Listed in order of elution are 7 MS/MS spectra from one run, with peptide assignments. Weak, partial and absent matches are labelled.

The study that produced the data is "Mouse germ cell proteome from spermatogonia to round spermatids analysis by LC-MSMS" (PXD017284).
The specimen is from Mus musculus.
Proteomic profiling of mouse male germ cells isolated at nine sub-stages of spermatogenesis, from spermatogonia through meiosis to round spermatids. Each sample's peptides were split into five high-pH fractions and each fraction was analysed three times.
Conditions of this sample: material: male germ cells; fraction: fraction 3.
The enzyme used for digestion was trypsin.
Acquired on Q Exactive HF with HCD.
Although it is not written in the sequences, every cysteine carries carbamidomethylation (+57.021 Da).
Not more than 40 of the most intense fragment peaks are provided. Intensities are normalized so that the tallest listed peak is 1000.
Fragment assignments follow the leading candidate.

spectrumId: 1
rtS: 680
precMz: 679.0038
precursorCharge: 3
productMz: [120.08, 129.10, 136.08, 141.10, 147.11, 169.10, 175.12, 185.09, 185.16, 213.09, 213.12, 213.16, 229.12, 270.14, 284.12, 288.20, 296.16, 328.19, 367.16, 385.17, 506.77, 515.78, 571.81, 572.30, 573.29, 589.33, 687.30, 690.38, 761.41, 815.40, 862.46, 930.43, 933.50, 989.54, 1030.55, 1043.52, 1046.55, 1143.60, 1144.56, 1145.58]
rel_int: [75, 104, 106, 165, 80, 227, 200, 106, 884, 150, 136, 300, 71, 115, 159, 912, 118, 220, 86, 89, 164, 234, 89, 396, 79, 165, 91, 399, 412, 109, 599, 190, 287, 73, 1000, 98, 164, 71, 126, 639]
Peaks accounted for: no ion series assigned
Rank 1: no reliable match
Seems to contain ions of: VIDPATATSVDLR (2+), giving 175.12 (y_1+); 213.16 (b_2+); 288.20 (y_2+); 328.19 (b_3+); 589.33 (y_5+); 690.38 (y_6+); 761.41 (y_7+); 862.46 (y_8+); 933.50 (y_9+); 1030.55 (y_10+); 1145.58 (y_11+)

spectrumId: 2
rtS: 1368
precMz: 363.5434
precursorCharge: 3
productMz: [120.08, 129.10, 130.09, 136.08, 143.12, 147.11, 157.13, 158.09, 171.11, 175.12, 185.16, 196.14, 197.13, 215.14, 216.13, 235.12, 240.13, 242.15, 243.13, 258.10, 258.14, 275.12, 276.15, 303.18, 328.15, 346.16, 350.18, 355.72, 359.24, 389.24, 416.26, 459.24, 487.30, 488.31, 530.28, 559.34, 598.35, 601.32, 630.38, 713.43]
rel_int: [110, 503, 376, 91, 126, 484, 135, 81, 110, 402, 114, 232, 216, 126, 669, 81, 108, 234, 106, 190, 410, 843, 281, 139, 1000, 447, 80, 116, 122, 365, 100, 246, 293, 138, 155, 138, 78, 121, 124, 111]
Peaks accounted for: 147.11 (y_1+); 276.15 (y_2+); 389.24 (y_3+); 488.31 (y_4+); 559.34 (y_5+); 630.38 (y_6+); 275.12 (b_2+); 346.16 (b_3+); 459.24 (b_4+); 530.28 (b_5+); 601.32 (b_6+); 129.10 (y_1-H2O+); 130.09 (y_1-NH3+); 258.14 (y_2-H2O+); 328.15 (b_3-H2O+); 143.12 (internal-AV-CO); 171.11 (internal-AV); 215.14 (internal-LE-CO); 242.15 (internal-AAV); 243.13 (internal-LE)
Rank 1: HHAIAAVLEK [highly likely, 90%]
Stretches of unproven order: none

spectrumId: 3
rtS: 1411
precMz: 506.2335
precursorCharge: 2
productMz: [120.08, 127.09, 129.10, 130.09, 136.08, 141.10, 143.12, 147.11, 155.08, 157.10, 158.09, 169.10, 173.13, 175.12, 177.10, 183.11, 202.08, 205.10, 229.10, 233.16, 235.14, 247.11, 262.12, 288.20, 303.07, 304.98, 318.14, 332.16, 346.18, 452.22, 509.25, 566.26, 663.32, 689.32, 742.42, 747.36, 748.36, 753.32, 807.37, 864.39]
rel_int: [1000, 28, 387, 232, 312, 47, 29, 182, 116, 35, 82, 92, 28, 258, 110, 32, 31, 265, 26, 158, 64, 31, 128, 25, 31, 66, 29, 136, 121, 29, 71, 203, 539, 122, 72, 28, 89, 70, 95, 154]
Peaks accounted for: no ion series assigned
Rank 1: not identified

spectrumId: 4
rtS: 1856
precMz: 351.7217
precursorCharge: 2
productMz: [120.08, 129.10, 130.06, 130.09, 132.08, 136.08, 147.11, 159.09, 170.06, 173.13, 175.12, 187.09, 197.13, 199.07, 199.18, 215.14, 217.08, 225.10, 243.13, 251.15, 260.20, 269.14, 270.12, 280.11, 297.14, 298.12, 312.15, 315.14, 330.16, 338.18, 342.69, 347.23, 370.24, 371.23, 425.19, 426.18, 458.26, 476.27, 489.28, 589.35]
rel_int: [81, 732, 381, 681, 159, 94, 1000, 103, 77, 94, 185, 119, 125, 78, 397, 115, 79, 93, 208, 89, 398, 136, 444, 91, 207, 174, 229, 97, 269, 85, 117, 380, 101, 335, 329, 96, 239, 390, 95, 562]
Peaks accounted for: no ion series assigned
Rank 1: no peptide assigned

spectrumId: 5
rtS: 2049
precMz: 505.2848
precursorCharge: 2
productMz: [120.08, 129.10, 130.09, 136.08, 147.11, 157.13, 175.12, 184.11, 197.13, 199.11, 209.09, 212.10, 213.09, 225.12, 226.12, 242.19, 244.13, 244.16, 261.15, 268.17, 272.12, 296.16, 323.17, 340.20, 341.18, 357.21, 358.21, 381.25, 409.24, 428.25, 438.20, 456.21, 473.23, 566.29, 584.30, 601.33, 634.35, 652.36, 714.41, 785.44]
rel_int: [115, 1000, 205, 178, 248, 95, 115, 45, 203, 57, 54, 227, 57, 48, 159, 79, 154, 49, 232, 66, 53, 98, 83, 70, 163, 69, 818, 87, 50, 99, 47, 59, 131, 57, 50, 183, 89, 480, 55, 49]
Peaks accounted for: no ion series assigned
Rank 1: unassigned

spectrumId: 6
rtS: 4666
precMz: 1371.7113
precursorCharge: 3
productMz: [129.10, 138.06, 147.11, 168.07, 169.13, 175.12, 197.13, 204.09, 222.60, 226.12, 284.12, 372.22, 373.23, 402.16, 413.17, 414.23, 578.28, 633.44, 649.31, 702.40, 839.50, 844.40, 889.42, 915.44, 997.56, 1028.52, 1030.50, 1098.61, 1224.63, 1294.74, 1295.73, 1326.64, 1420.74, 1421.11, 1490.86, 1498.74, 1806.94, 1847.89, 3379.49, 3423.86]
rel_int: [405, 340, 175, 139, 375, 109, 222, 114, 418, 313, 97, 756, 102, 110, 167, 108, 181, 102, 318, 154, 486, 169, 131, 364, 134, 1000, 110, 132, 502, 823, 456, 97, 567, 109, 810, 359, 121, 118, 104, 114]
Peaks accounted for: no ion series assigned
Rank 1: none found

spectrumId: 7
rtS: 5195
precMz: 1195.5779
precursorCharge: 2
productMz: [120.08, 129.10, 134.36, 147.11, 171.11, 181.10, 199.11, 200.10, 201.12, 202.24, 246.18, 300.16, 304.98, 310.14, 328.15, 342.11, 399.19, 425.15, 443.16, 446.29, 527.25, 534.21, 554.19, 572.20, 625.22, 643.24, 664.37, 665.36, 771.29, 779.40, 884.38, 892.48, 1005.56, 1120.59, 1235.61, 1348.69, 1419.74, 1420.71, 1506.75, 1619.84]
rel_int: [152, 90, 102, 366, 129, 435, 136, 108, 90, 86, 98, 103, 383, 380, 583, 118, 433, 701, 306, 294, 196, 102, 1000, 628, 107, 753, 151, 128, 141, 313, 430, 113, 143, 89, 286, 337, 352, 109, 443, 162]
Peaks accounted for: no ion series assigned
Rank 1: unidentified